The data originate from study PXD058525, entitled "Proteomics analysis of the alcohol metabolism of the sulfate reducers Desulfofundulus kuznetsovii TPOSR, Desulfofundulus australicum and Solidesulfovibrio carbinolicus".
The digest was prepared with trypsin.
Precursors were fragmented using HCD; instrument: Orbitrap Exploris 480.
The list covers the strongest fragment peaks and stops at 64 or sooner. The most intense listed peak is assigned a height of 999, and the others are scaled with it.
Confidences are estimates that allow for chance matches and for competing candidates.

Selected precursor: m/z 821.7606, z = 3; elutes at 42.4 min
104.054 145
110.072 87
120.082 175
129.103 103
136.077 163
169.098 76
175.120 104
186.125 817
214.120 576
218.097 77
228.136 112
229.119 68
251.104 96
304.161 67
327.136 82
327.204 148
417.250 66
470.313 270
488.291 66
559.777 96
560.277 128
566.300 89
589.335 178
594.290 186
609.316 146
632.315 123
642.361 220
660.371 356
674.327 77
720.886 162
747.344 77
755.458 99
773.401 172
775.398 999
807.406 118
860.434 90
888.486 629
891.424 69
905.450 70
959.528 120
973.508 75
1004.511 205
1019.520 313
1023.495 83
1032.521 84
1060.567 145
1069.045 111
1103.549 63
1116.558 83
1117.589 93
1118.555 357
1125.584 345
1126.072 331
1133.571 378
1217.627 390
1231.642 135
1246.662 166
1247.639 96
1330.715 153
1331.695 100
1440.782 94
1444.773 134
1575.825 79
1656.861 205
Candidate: NVIVDEHPDVVINMIDATALER (prob. 99%)
Chemical formula: C106H175N29O36S
Matched intensity: 66%
Backbone bonds with an ion: 16 of 21
Source protein: Ferrous iron transport protein B (feoB, A0A4P6HNW3)
Precursor neutral mass: 2462.260 Da
Order taken from the database: N1-V2, V4-H7, P8-D9
Explained peaks:
104.054	Imm-M
110.072	Imm-H
175.120	y1
186.125	a2
214.120	b2
228.136	internal-IN
229.119	internal-ID
304.161	y2
327.204	b3
417.250	y3
488.291	y4
559.777	b10++
560.277	b10++ 13C
589.335	y5
609.316	b11++
642.361	y6-H2O
660.371	y6
775.398	y7
807.406	b7
888.486	y8
1019.520	y9
1069.045	y19++
1116.558	y10-NH3
1118.555	b10
1125.584	y20++
1133.571	y10
1217.627	b11
1246.662	y11
1330.715	b12
1444.773	y13
1656.861	y15